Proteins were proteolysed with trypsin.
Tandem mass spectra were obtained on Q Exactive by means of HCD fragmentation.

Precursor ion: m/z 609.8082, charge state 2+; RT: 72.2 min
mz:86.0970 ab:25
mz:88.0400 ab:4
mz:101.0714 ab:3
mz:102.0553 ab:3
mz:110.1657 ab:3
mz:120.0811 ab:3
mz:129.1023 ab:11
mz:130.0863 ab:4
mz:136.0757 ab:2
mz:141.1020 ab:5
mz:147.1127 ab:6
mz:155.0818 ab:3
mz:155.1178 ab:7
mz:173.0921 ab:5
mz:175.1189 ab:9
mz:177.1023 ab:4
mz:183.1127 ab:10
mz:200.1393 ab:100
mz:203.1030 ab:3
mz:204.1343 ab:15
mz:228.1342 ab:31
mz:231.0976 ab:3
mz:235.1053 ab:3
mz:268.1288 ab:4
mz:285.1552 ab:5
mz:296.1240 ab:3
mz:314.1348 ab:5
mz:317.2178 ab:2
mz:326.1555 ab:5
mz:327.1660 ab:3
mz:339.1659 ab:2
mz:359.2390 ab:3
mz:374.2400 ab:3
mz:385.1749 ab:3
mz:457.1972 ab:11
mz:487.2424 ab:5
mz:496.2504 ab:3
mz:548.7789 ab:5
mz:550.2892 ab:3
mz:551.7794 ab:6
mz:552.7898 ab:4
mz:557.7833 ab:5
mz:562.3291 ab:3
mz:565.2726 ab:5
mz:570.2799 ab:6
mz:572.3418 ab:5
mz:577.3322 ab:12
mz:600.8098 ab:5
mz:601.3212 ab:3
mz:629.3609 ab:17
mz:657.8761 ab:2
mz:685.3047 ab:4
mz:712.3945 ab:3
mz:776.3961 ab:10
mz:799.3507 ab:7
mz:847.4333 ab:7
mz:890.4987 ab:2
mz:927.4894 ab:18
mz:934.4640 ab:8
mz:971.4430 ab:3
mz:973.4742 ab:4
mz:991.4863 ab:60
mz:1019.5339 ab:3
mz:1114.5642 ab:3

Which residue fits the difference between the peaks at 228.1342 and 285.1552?
The match is glycine (G): gap 57.0210, residue mass 57.0215.

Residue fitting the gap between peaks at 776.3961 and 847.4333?
The interval measures 71.0372 and matches alanine (A), residue mass 71.0371.

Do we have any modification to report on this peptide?
Yes, it has oxidation on M6.

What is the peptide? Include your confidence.
  NIGSAM(+15.99)GPTGLGK, 99%

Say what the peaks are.
200.1393 = a2, 991.4863 = y11, 228.1342 = b2, 86.0970 = L/I immonium, 927.4894 = y11-CH4SO, 629.3609 = y7, 204.1343 = y2, 129.1023 = y1-H2O, 776.3961 = y8, 934.4640 = y10, 847.4333 = y9, 147.1127 = y1, 487.2424 = y11-H2O^2, 600.8098 = precursor-H2O^2, 285.1552 = b3, 572.3418 = y6, 973.4742 = y11-H2O, 552.7898 = y12^2, 130.0863 = y1-NH3, 268.1288 = b3-NH3, 374.2400 = y4, 496.2504 = y11^2, 712.3945 = y8-CH4SO, 155.0818 = internal GP, 317.2178 = y3

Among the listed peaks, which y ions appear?
y1, y2, y3, y4, y6, y7, y8, y9, y10, y11 and y12.

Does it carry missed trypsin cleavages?
Count: 0.

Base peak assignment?
It is a2 at m/z 200.1393: the first 2 residues (NI), charge 1+, minus CO.

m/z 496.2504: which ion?
That's y11^2 at m/z 496.2504, in other words the last 11 residues (GSAMGPTGLGK), charge 2+.